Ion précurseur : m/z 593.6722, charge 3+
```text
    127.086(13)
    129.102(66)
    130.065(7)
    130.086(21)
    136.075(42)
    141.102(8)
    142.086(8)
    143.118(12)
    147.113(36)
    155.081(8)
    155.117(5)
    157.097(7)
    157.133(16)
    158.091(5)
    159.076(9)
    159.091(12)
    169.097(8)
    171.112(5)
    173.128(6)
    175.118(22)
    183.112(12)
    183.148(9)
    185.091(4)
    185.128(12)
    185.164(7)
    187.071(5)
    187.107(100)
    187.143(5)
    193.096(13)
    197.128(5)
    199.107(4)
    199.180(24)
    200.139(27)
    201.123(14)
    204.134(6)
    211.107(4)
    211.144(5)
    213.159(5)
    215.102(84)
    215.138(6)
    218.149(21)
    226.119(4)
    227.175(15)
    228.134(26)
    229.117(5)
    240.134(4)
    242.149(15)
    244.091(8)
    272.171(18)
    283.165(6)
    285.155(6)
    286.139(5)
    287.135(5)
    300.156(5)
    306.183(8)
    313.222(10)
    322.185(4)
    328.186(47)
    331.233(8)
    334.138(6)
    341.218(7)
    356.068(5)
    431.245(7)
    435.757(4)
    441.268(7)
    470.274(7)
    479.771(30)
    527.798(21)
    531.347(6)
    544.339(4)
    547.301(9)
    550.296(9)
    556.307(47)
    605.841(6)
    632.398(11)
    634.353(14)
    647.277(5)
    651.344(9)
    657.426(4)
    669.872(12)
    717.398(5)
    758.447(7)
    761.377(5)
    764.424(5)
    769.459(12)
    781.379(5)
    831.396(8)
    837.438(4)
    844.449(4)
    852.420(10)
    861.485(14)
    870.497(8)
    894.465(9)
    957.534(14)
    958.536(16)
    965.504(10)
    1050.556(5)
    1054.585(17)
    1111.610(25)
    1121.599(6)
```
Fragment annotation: 147.11 = y1; 218.15 = y2; 331.23 = y3; 531.35 = y5; 632.40 = y6; 769.46 = y7; 870.50 = y8; 435.76 = y8++; 957.53 = y9; 1054.59 = y10; 527.80 = y10++; 1111.61 = y11; 556.31 = y11++; 605.84 = y12++; 634.35 = y13++; 669.87 = y14++; 215.10 = b2; 328.19 = b3; 441.27 = b4; 129.10 = y1-H2O; 130.09 = y1-NH3; 200.14 = y2-H2O; 201.12 = y2-NH3; 313.22 = y3-H2O; 547.30 = y11-H2O++; 187.11 = a2; 127.09 = int(GP-CO); 155.08 = int(GP); 157.10 = int(GV); 157.13 = int(LA-CO); 185.09 = int(PS); 185.13 = int(LA); 185.16 = int(VL-CO); 199.18 = int(LL-CO); 213.16 = int(VL); 227.18 = int(LL); 228.13 = int(AGV); 242.15 = int(LAG); 285.16 = int(AGVG); 286.14 = int(PST); 341.22 = int(LAGV); 958.54 = y9 iso1
Sequences that fit:
#1 DVLLAGVGPSTHTSLLAK 99%
PTMs: none
Calculated mass: 1777.9938 Da
Mass error: +0.5 ppm
Intensity explained: 64%
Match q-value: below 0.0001
Source protein: tRNA(Phe) (4-demethylwyosine(37)-C(7)) aminocarboxypropyltransferase (PTTT1_LOCUS16734, A0A8J9X5J2)
Position in protein: 350-367
Residues the ladder does not order: D1-V2, S14-L15

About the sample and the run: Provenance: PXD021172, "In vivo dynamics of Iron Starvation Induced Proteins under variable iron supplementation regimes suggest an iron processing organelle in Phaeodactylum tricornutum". The biological source of the sample is Phaeodactylum tricornutum. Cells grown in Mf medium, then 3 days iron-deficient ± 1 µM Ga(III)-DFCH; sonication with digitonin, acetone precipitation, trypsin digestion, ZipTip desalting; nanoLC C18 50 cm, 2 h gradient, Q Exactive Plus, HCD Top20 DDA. Sample conditions: material: cells. The enzyme used for digestion was trypsin. Acquired on Q Exactive Plus.